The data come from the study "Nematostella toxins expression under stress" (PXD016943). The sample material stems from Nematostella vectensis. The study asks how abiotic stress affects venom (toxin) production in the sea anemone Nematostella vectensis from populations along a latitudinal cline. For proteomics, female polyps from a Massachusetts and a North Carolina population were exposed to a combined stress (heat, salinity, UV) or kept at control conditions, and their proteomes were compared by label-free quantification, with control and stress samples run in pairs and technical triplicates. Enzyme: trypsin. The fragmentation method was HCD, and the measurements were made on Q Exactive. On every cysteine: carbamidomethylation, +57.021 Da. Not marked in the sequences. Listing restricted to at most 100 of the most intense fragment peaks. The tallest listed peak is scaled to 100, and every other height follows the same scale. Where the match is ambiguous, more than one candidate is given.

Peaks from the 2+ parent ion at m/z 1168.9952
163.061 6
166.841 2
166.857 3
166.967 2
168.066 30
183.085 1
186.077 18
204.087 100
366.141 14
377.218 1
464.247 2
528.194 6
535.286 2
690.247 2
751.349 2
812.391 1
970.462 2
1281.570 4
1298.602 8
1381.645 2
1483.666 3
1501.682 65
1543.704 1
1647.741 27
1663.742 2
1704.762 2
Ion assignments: 204.09 HexNAc oxonium, 1501.68 Y1, 168.07 HexNAc-2H2O oxonium, 1647.74 Y1+Fuc, 186.08 HexNAc-H2O oxonium, 366.14 HexHexNAc oxonium, 1298.60 Y0, 528.19 Hex2HexNAc oxonium, 970.46 y9, 1704.76 Y2, 751.35 Y1++, 464.25 y4, 535.29 y5, 377.22 y3, 812.39 y7
Call: DVN(HexNAc2Hex3Fuc1)GTNYASTTR
How sure: fairly confident
Other candidates: none found
Chemical formula: C92H149N19O51
Monoisotopic mass: 2335.9650 Da
Bond coverage: 5 of 11
Observed mass: 2335.976 Da
Order not shown by the fragments: D1-N3, G4-T5, N6-Y7, T10-R12